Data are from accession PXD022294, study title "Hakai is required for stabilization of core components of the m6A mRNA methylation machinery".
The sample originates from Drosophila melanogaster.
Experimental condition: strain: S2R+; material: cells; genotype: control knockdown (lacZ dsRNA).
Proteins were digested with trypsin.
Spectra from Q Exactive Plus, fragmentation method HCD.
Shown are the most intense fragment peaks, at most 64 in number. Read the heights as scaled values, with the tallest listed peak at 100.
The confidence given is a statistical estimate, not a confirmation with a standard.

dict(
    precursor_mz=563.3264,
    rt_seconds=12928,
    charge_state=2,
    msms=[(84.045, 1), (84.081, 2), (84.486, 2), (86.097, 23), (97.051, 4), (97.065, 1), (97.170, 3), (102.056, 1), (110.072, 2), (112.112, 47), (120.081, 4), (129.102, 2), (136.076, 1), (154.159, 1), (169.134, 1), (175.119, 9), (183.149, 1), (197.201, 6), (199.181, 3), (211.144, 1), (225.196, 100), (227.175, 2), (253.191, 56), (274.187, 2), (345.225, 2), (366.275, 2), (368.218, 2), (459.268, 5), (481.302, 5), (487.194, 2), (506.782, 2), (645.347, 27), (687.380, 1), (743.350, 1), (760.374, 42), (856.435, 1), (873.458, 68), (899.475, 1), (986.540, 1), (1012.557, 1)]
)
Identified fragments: 86.097 [Imm-L/I], 112.112 [a1], 175.119 [y1], 199.181 [internal-LI-CO], 225.196 [a2], 227.175 [internal-LI], 253.191 [b2], 274.187 [y2], 345.225 [y3], 366.275 [b3], 459.268 [y4], 481.302 [b4], 487.194 [internal-DWNA], 645.347 [y5], 743.350 [y6-NH3], 760.374 [y6], 856.435 [y7-NH3], 873.458 [y7], 986.540 [y8]
Leading candidate: (+26)-LLIDWNAVR
Chance of being right: 60%
Other possibilities: anything else (40%)